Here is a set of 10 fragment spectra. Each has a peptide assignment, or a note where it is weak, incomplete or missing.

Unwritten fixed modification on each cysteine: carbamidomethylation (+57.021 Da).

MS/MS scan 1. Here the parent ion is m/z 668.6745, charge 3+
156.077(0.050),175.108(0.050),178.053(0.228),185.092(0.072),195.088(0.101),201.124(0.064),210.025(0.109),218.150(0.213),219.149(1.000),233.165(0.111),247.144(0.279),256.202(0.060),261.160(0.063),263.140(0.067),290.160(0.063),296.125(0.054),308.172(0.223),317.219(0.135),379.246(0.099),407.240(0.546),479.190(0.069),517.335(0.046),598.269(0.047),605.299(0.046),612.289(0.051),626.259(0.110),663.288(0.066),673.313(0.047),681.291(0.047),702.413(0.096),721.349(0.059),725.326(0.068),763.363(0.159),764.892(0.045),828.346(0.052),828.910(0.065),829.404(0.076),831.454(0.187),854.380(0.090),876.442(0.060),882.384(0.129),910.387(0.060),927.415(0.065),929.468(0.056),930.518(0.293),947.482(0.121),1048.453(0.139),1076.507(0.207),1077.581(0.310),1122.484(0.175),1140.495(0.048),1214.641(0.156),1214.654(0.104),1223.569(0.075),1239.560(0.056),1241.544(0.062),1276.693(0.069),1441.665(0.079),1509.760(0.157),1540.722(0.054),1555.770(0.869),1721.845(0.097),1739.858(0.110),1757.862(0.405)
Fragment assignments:
- 218.150: y2
- 317.219: y3
- 517.335: y5
- 702.413: y7
- 831.454: y8
- 930.518: y9
- 1077.581: y10
- 1214.654: y11
- 1555.770: y14
- 828.910: y15 2+
- 1757.862: y16
- 247.144: b2
- 927.415: b8
- 929.468: b17 2+
- 201.124: y2-NH3
- 721.349: y13-NH3 2+
- 1739.858: y16-H2O
- 219.149: a2
- 479.190: int. PS(fo)EH
- 626.259: int. PS(fo)EHF
- 725.326: int. PS(fo)EHFV
Likeliest peptide: FVTTPS(fo)EHFVEGQTVVAK [favoured]; FVTT(fo)PSEHFVEGQTVVAK [outside chance]
The site of the modification is ambiguous.
Organism: Mus musculus

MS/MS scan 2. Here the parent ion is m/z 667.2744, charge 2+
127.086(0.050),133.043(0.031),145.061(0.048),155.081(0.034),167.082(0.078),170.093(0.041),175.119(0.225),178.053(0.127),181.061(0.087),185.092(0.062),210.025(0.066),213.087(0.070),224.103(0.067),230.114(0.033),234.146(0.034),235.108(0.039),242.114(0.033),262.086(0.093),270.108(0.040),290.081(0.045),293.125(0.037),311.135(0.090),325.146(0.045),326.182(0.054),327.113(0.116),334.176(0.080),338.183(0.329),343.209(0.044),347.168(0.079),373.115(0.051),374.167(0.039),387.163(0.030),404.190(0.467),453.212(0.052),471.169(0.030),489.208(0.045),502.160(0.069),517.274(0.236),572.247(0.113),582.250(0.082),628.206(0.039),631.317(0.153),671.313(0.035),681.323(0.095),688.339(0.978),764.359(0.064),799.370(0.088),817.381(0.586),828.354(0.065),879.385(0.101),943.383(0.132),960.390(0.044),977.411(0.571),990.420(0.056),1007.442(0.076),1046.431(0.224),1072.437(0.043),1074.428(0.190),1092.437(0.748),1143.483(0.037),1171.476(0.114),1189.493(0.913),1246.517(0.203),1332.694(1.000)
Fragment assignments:
- 175.119: y1
- 347.168: y3
- 404.190: y4
- 517.274: y5
- 631.317: y6
- 688.339: y7
- 817.381: y8
- 977.411: y9
- 489.208: y9 2+
- 1092.437: y10
- 1189.493: y11
- 1246.517: y12
- 145.061: b2
- 242.114: b3
- 387.163: y4-NH3
- 671.313: y7-NH3
- 799.370: y8-H2O
- 960.390: y9-NH3
- 1074.428: y10-H2O
- 1171.476: y11-H2O
- 224.103: b3-H2O
- 628.206: b6-H2O
- 127.086: int. GP-CO
- 155.081: int. GP
- 185.092: int. PS(fo)-CO
- 213.087: int. PS(fo)
- 262.086: int. CE-CO
- 270.108: int. GPS(fo)
- 290.081: int. CE
- 502.160: int. PS(fo)CE
- 133.043: imm C(cam)
Likeliest peptide: SGPS(fo)CEGNLGGDR [probable]
PTMs: formylation on S4
Bond coverage: 11 of 12

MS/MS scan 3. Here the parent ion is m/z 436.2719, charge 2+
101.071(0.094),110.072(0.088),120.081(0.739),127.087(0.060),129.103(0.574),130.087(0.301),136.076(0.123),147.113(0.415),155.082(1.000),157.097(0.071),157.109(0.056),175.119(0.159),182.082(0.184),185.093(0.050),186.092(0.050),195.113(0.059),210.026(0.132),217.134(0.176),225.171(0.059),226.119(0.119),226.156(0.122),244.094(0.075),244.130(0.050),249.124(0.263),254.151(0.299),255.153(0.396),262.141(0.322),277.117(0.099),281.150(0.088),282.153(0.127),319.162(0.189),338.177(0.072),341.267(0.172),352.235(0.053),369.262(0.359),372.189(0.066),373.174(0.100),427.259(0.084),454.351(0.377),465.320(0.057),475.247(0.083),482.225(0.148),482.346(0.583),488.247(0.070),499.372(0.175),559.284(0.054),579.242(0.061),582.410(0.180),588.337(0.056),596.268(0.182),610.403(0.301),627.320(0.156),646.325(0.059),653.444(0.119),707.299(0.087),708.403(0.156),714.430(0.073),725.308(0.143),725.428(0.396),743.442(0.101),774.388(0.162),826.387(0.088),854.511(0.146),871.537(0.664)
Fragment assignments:
- 147.113: y1
- 262.141: y2
- 369.262: b3
- 482.346: b4
- 610.403: b5
- 725.428: b6
- 129.103: y1-H2O
- 130.087: y1-NH3
- 244.130: y2-H2O
- 372.189: y3-H2O
- 373.174: y3-NH3
- 352.235: b3-NH3
- 465.320: b4-NH3
- 708.403: b6-NH3
- 341.267: a3
- 454.351: a4
- 582.410: a5
- 871.537: precursor
- 101.071: imm Q
Likeliest peptide: RLVIQDK [favoured]

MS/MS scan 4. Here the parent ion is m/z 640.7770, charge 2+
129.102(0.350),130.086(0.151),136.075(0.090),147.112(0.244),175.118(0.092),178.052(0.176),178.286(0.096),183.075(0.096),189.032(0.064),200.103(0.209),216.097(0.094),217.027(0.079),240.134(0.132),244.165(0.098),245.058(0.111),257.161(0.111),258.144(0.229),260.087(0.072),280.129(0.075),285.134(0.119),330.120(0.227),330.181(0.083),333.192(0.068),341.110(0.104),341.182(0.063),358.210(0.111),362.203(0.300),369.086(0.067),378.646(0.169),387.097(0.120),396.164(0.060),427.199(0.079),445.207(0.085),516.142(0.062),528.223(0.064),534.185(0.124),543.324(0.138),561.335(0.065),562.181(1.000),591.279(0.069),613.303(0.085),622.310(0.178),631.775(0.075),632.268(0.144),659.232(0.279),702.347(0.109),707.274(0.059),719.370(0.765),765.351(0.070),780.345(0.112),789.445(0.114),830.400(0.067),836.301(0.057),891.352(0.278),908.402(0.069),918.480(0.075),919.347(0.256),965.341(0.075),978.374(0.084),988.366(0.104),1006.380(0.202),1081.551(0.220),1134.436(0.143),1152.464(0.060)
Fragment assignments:
- 147.112: y1
- 362.203: y3
- 719.370: y6
- 245.058: b2
- 562.181: b5
- 659.232: b6
- 919.347: b8
- 1006.380: b9
- 1134.436: b10
- 129.102: y1-H2O
- 130.086: y1-NH3
- 257.161: y2-H2O
- 258.144: y2-NH3
- 702.347: y6-NH3
- 830.400: y7-H2O
- 988.366: b9-H2O
- 534.185: a5
- 891.352: a8
- 631.775: precursor-H2O 2+
- 632.268: precursor-NH3 2+
- 216.097: int. SQ
- 445.207: int. PPYS
- 136.075: imm Y
Likeliest peptide: M(ox)D(-h2o)STEPPYSQK [uncertain]; M(ox)DSTE(-h2o)PPYSQK [outside chance]; M(ox)DST(-h2o)EPPYSQK [outside chance]; M(ox)DS(-h2o)TEPPYSQK [outside chance]
The site of the modification is ambiguous.
Organism: Mus musculus

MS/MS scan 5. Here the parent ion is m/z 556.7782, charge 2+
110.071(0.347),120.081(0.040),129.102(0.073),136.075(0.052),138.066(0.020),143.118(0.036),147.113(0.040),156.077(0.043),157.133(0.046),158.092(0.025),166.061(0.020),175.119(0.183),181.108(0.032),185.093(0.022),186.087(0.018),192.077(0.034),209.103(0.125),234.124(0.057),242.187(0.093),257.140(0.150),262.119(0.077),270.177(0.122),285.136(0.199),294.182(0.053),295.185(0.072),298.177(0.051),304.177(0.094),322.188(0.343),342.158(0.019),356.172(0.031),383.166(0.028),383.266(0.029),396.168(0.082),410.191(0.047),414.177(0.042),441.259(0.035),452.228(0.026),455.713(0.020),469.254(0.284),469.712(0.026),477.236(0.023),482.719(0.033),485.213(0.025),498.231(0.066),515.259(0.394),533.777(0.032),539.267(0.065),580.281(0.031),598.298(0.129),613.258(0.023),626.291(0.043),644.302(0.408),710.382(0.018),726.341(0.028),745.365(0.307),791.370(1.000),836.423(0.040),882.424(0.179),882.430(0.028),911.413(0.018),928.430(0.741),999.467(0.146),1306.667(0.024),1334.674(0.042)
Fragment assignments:
- 175.119: y1
- 515.259: y4
- 644.302: y5
- 791.370: y6
- 928.430: y7
- 999.467: y8
- 322.188: b3
- 469.254: b4
- 598.298: b5
- 158.092: y1-NH3
- 498.231: y4-NH3
- 626.291: y5-H2O
- 455.713: y7-H2O 2+
- 304.177: b3-H2O
- 157.133: a2
- 441.259: a4
- 181.108: int. AH-CO
- 209.103: int. AH
- 257.140: int. HF-CO
- 285.136: int. HF
- 356.172: int. AHF
- 396.168: int. HFE-H2O
- 414.177: int. HFE
- 485.213: int. AHFE
- 110.071: imm H
- 120.081: imm F
Likeliest peptide: LAHFEPS(fo)QR [probable]
PTMs: formylation on S7
Bond coverage: 6 of 8
Organism: Mus musculus

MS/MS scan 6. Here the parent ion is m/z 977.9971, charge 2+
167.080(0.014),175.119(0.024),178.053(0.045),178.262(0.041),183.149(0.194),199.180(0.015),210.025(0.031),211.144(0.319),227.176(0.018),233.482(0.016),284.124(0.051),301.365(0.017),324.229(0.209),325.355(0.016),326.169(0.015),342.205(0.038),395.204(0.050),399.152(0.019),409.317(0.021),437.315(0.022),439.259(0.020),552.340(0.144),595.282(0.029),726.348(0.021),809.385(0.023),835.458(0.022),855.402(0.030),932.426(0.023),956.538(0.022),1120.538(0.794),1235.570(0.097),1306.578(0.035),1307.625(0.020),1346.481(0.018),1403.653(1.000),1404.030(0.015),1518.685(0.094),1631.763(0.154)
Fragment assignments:
- 175.119: y1
- 395.204: y3
- 595.282: y5
- 1120.538: y10
- 1235.570: y11
- 1403.653: y13
- 1518.685: y14
- 1631.763: y15
- 211.144: b2
- 324.229: b3
- 437.315: b4
- 552.340: b5
- 835.458: b8
- 183.149: a2
- 409.317: a4
- 199.180: int. II-CO
- 227.176: int. II
- 284.124: int. DPA
- 326.169: int. LDP
- 342.205: int. ILD
- 399.152: int. DPAD
- 439.259: int. ILDP
Likeliest peptide: PIILDPADPTNNVAEGYR [secure]
PTMs: none
Bond coverage: 9 of 17
Organism: Mus musculus

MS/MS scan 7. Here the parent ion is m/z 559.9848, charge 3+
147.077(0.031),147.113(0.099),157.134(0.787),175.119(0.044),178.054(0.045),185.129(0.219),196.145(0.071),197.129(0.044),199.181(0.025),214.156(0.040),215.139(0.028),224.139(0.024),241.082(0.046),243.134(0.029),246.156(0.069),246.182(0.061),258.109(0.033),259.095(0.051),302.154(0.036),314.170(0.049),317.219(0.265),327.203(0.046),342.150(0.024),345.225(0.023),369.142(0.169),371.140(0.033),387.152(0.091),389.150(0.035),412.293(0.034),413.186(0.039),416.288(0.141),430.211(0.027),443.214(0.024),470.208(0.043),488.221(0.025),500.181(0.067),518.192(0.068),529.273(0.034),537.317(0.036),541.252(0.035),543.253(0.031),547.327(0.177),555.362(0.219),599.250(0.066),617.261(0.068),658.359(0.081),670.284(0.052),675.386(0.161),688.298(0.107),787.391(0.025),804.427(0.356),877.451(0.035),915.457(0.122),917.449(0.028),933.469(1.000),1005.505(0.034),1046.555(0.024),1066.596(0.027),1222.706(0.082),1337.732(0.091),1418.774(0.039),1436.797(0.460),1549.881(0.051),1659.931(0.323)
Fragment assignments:
- 175.119: y1
- 345.225: y3
- 555.362: y5
- 1066.596: y10
- 1222.706: y11
- 1337.732: y12
- 1436.797: y13
- 1549.881: y14
- 224.139: b2-H2O
- 877.451: b8-NH3
- 1005.505: b9-NH3
- 658.359: b12-H2O 2+
- 214.156: a2
Likeliest peptide: QIVDRPGQQTPIIGR [secure]
PTMs: none
Bond coverage: 8 of 14
Organism: Mus musculus
Peptide ends: one end was not made by the enzyme

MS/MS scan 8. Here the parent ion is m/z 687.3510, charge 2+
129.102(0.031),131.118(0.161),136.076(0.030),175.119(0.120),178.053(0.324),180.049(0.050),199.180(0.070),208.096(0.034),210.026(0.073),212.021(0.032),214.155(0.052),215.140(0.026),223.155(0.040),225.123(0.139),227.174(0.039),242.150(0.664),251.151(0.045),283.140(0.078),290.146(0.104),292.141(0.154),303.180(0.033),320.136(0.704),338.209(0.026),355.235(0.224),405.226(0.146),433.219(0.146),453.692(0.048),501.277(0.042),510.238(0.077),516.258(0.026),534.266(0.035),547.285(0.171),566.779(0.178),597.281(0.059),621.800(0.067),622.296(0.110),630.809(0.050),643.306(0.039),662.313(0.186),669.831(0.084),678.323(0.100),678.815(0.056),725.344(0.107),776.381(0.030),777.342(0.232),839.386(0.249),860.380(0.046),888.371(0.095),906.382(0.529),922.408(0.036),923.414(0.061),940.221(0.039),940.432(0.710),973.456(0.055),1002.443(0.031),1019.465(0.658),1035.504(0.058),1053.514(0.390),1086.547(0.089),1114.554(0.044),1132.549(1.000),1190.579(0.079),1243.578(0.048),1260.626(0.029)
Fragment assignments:
- 175.119: y1
- 290.146: y2
- 547.285: y4
- 662.313: y5
- 777.342: y6
- 906.382: y7
- 453.692: y7 2+
- 1019.465: y8
- 510.238: y8 2+
- 1132.549: y9
- 566.779: y9 2+
- 630.809: y10 2+
- 242.150: b2
- 355.235: b3
- 888.371: y7-H2O
- 1002.443: y8-NH3
- 1243.578: y10-NH3
- 621.800: y10-H2O 2+
- 622.296: y10-NH3 2+
- 225.123: b2-NH3
- 338.209: b3-NH3
- 534.266: b9-NH3 2+
- 214.155: a2
- 199.180: int. LL-CO
- 227.174: int. LL
Likeliest peptide: LQLLEDDKES(fo)R [probable]
PTMs: formylation on S10
Bond coverage: 9 of 10
Organism: Mus musculus

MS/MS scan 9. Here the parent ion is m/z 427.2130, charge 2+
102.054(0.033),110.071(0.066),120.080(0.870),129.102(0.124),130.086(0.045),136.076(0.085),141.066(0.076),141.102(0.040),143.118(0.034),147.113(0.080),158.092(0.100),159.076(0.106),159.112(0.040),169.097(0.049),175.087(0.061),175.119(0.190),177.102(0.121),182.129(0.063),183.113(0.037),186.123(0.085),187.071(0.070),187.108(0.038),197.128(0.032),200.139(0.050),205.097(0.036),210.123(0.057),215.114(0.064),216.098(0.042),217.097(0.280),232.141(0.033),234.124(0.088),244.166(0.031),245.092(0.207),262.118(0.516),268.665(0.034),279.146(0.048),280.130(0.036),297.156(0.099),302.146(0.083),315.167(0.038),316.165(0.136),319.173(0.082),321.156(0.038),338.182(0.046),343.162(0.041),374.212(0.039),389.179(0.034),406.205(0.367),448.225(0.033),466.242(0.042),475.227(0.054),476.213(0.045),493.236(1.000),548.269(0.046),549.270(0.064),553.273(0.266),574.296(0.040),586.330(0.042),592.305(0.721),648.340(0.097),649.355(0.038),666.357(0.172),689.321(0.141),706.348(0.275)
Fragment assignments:
- 175.119: y1
- 232.141: y2
- 319.173: y3
- 406.205: y4
- 493.236: y5
- 592.305: y6
- 706.348: y7
- 262.118: b2
- 158.092: y1-NH3
- 215.114: y2-NH3
- 302.146: y3-NH3
- 389.179: y4-NH3
- 475.227: y5-H2O
- 476.213: y5-NH3
- 574.296: y6-H2O
- 689.321: y7-NH3
- 245.092: b2-NH3
- 234.124: a2
- 159.112: int. VS-CO
- 169.097: int. VS-H2O
- 187.108: int. VS
- 120.080: imm F
Likeliest peptide: FNVSSSGR [secure]
PTMs: none
Bond coverage: 7 of 7
Peptide ends: one end was not made by the enzyme

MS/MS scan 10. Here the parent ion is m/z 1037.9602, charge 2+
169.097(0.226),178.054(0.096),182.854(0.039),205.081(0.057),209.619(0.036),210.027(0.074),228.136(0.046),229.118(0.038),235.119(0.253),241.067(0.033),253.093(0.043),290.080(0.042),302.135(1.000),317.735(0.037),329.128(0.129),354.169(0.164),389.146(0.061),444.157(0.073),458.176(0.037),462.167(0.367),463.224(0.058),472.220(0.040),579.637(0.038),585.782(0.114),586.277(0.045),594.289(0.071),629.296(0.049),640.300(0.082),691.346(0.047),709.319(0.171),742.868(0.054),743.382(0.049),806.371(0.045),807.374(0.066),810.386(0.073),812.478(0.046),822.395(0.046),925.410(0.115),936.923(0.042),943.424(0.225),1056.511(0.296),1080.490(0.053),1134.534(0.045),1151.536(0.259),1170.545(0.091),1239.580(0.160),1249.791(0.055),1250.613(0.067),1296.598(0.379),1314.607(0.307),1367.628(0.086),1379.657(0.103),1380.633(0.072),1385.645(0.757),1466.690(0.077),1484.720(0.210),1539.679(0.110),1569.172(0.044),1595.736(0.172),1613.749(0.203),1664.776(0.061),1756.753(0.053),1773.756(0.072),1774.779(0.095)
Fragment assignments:
- 205.081: y2
- 302.135: y3
- 462.167: y4
- 235.119: b2
- 943.424: b8
- 1056.511: b9
- 1170.545: b10
- 585.782: b10 2+
- 629.296: b11 2+
- 1314.607: b12
- 1385.645: b13
- 1484.720: b14
- 742.868: b14 2+
- 1613.749: b15
- 807.374: b15 2+
- 1773.756: b16
- 444.157: y4-H2O
- 354.169: b3-H2O
- 810.386: b7-H2O
- 925.410: b8-H2O
- 1239.580: b11-H2O
- 1296.598: b12-H2O
- 1367.628: b13-H2O
- 1466.690: b14-H2O
- 1595.736: b15-H2O
- 1756.753: b16-NH3
- 169.097: int. PA
- 228.136: int. IN
- 229.118: int. DI
- 253.093: int. HD
- 290.080: int. EC
- 329.128: int. CPA
- 389.146: int. VEC
- 691.346: int. PHDIID
Likeliest peptide: HPHDIIDDINSGAVECPAS(fo) [probable]
PTMs: formylation on S19
Bond coverage: 11 of 18
Organism: Mus musculus

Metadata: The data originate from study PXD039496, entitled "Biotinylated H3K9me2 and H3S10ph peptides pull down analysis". The sample was taken from Mus musculus. Proteins were proteolysed with trypsin. MS instrument: Orbitrap Fusion Lumos. Processing: isotope clusters collapsed and converted to charge 1; other peaks left as measured.